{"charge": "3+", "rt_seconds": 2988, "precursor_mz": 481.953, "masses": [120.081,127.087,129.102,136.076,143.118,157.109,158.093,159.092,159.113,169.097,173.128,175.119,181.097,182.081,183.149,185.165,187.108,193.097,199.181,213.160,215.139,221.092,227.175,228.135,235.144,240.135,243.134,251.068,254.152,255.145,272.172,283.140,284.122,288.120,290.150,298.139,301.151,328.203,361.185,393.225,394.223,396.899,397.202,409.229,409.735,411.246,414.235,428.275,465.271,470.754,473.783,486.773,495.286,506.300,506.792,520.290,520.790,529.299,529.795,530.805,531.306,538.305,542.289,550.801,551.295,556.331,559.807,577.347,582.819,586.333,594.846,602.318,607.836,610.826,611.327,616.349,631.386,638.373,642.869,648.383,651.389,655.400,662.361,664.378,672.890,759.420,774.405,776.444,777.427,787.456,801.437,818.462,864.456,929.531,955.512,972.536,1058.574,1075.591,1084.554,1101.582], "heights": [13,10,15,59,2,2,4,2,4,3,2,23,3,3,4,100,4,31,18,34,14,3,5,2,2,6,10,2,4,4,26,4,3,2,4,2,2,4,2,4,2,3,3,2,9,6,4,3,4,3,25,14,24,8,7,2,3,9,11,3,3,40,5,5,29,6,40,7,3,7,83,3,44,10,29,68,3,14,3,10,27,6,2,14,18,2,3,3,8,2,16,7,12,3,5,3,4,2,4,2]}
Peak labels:
175.119 y1
272.172 y2
428.275 y3
556.331 y4
655.400 y5
328.203 y5++
818.462 y6
409.735 y6++
495.286 y7++
559.807 y8++
616.349 y9++
672.890 y10++
213.160 b2
157.109 y1-H2O
158.093 y1-NH3
255.145 y2-NH3
411.246 y3-NH3
638.373 y5-NH3
801.437 y6-NH3
972.536 y7-NH3
486.773 y7-NH3++
1101.582 y8-NH3
550.801 y8-H2O++
551.295 y8-NH3++
607.836 y9-NH3++
664.378 y10-NH3++
185.165 a2
199.181 LI-CO internal
215.139 IE-CO internal
227.175 LI internal
228.135 VQ internal
243.134 IE internal
283.140 EK(carb)-H2O internal
301.151 EK(carb) internal
414.235 IEK(carb) internal
136.076 imm(Y)
Match: VLIEK(carb)YVQRPR - good
From protein: 3-methylcrotonyl CoA carboxylase (PTSG_07327, F2UJ36) | Protein positions: 154-164 | Species: Salpingoeca rosetta | Precursor neutral mass: 1442.837 Da | Stretches of unproven order: none

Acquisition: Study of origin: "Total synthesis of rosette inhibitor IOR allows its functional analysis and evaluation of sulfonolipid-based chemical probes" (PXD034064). The study examines the function and protein binding partners of the bacterial sulfonolipid IOR-1A, an inhibitor of rosette formation in the choanoflagellate Salpingoeca rosetta. Synthetic photoaffinity IOR probes were applied to live cells or lysates of S. rosetta and of the bacteria Algoriphagus machipongonensis and Echinicola pacifica. After UV crosslinking, probe-bound proteins were enriched and identified by chemical proteomics. The sample was digested using trypsin.